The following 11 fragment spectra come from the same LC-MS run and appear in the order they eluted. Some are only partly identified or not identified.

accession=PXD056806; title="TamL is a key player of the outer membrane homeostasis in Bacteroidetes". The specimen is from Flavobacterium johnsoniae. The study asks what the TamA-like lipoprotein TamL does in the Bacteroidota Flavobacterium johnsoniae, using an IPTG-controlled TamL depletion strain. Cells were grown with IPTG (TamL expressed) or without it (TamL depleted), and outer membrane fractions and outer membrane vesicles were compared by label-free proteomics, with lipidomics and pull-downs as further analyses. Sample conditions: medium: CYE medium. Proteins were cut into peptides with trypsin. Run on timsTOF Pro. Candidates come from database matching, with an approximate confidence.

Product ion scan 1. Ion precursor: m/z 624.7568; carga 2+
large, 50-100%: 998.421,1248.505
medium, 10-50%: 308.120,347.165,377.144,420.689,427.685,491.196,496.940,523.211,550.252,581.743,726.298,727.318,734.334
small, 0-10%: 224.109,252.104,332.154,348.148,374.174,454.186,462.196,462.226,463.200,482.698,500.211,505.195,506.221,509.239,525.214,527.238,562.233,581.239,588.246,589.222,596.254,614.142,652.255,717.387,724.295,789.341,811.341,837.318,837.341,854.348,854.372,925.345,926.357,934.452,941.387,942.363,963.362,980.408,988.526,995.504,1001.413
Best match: no confident match

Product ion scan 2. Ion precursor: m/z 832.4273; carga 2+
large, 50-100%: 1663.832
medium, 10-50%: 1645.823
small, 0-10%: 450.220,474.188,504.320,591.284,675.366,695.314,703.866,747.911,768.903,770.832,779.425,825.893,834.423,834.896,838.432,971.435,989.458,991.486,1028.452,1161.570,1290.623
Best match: no peptide assigned

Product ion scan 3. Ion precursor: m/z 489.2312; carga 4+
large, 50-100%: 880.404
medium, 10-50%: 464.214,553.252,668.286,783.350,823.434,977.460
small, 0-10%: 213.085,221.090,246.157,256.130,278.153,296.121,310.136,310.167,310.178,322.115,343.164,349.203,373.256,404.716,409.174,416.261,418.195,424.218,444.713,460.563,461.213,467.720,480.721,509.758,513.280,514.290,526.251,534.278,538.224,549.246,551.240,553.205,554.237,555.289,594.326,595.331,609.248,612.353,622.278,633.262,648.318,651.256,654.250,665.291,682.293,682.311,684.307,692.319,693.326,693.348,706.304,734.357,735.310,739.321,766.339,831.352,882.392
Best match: unidentified

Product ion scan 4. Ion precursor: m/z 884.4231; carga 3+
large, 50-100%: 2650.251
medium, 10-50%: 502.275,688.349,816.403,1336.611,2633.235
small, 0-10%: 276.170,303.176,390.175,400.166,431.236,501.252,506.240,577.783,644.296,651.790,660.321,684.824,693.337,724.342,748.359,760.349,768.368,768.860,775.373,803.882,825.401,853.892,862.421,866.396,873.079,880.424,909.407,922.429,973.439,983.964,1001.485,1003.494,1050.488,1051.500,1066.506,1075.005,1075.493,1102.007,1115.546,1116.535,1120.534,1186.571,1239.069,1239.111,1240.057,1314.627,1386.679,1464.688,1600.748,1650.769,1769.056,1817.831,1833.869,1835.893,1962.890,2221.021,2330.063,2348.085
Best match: not identified
A peptide near this m/z would explain some peaks: FKQDAANFQSQAQANGQQWAQQR, charge 3, m/z 884.09; its peaks: 276.17: b2, 303.18: y2, 431.24: y3, 502.28: y4, 688.35: y5, 775.37: b7, 1001.49: y8, 1186.57: y10, 1314.63: y11, 1464.69: b13, 1600.75: y14, 2348.09: b21

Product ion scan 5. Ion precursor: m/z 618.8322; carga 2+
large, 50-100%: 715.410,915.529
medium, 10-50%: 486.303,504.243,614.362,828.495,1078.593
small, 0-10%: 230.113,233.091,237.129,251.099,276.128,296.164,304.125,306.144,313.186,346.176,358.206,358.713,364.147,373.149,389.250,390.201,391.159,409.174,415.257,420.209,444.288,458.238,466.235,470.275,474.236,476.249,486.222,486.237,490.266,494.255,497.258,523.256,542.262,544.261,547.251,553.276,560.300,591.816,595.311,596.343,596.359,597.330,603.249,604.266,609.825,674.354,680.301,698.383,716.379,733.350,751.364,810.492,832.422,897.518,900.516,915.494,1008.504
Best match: unidentified

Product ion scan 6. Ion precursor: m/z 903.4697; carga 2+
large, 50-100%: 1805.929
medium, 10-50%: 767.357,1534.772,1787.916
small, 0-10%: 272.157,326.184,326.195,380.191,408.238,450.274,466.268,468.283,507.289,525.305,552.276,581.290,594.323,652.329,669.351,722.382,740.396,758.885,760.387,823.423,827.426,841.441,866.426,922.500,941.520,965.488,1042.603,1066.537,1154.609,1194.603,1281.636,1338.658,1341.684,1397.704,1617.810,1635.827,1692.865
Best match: not identified

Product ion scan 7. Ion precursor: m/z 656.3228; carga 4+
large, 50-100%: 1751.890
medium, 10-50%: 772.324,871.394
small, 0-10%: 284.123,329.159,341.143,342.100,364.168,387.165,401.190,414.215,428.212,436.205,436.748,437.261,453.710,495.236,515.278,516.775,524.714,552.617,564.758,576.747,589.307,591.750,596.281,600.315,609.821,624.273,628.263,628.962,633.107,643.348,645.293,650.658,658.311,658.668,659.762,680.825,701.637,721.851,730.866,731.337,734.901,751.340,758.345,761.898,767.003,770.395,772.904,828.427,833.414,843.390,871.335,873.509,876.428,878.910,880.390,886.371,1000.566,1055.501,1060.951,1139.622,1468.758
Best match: none found

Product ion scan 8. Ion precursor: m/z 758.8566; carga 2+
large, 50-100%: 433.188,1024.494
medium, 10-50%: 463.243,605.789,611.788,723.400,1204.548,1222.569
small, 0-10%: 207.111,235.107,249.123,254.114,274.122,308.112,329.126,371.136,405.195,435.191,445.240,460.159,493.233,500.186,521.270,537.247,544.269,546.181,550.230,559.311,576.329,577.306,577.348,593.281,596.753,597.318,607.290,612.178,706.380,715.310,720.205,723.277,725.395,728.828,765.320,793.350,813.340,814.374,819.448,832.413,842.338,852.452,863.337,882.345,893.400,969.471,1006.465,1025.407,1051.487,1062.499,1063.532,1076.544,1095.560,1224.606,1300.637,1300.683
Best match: not identified

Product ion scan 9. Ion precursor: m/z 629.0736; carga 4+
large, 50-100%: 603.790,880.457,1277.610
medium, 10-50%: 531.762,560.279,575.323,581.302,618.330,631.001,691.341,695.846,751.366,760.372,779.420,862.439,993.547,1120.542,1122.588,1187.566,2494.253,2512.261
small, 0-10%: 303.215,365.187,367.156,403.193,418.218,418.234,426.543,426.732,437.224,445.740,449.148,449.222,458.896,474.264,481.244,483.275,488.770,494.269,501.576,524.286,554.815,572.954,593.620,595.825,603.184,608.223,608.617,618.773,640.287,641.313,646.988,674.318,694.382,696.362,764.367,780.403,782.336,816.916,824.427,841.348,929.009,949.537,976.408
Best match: unknown

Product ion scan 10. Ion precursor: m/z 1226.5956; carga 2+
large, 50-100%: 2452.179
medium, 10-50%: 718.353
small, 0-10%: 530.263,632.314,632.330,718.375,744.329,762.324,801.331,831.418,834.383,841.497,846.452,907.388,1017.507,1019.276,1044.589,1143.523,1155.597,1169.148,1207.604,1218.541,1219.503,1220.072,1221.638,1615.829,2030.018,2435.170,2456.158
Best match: no reliable match

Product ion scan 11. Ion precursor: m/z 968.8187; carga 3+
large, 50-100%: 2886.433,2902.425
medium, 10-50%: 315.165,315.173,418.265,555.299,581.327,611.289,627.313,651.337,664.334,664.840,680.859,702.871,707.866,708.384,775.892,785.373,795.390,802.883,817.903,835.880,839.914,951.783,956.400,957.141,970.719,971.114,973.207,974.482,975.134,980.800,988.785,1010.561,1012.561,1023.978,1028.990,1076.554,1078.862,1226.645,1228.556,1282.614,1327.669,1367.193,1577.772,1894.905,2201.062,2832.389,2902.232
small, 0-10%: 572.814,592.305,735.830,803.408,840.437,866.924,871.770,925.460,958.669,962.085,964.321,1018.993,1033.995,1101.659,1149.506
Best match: none found